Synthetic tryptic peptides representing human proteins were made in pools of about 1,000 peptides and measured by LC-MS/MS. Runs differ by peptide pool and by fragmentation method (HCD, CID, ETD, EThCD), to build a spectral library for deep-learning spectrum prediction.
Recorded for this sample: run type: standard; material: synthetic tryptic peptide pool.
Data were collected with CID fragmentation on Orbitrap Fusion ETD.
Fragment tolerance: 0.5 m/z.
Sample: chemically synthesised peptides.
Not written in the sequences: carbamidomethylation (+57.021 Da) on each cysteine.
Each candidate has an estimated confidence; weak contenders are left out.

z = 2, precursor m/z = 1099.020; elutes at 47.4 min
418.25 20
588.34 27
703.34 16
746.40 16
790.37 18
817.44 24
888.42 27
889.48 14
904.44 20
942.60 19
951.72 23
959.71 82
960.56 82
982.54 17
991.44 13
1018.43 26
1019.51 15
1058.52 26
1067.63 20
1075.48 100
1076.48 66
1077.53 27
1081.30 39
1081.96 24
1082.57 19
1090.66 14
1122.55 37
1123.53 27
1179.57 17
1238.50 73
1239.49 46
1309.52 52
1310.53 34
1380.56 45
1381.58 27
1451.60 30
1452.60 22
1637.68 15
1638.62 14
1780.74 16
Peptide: FMPIAWAAAYGNNSDGIENR [strong, 90%]
Mods: none; Molecular formula: C97H141N27O30S; Theoretical neutral mass: 2196.0058 Da; Cleavage: one end was not made by the enzyme; Order taken from the database: F1-A5, G16-I17, E18-R20
Peak identities: y3 (418.25), y5 (588.34), y6 (703.34), b6 (746.40), y7 (790.37), b7 (817.44), b8 (888.42), b8 iso1 (889.48), y8 (904.44), y18++ or b9 (959.71), y9 (1018.43), y9 iso1 (1019.51), y10-NH3 (1058.52), y10 (1075.48), y10 iso1 (1076.48), b10 (1122.55), b10 iso1 (1123.53), b11 (1179.57), y11 (1238.50), y11 iso1 (1239.49), y12 (1309.52), y12 iso1 (1310.53), y13 (1380.56), y13 iso1 (1381.58), y14 (1451.60), y14 iso1 (1452.60), y15 (1637.68), y15 iso1 (1638.62)